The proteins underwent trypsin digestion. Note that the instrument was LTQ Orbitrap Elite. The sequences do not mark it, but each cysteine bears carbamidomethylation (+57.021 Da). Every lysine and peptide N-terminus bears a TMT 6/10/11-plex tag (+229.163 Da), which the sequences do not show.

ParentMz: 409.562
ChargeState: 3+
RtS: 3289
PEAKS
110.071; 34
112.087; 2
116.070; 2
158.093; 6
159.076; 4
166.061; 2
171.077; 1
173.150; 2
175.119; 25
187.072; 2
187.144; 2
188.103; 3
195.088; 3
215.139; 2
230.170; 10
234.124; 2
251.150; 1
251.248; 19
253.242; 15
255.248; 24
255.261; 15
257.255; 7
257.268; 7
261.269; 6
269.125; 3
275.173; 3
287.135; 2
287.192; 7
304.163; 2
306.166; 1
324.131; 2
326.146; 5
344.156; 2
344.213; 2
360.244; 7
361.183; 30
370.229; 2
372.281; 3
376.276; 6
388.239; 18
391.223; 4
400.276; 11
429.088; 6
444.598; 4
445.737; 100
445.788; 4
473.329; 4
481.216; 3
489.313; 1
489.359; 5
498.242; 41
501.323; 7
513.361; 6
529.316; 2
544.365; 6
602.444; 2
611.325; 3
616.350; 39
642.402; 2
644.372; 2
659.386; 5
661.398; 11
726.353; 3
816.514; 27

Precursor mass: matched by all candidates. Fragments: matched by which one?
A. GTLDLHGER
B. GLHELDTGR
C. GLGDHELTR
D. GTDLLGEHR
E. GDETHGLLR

Option: A; peptide: GTLDLHGER. Matched b and y ions per candidate: 11 for A, 3 for B, 3 for C, 7 for D and 2 for E.

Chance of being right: 0.99
Peak assignments: imm. H 110.071, imm. R-NH3 112.087, y1-NH3 158.093, GE-CO internal 159.076, y1 175.119, GE internal 187.072, TL-CO internal 187.144, HG internal 195.088, TL internal 215.139, tag ion 230.170, LH internal 251.150, y2-NH3 287.135, b1 287.192, y2 304.163, y5^2 306.166, HGE internal 324.131, y3-NH3 344.156, a2 360.244, y3 361.183, b2-H2O 370.229, b2 388.239, a3 473.329, y4-NH3 481.216, y4 498.242, b3 501.323, y5 611.325, b4 616.350, y6 726.353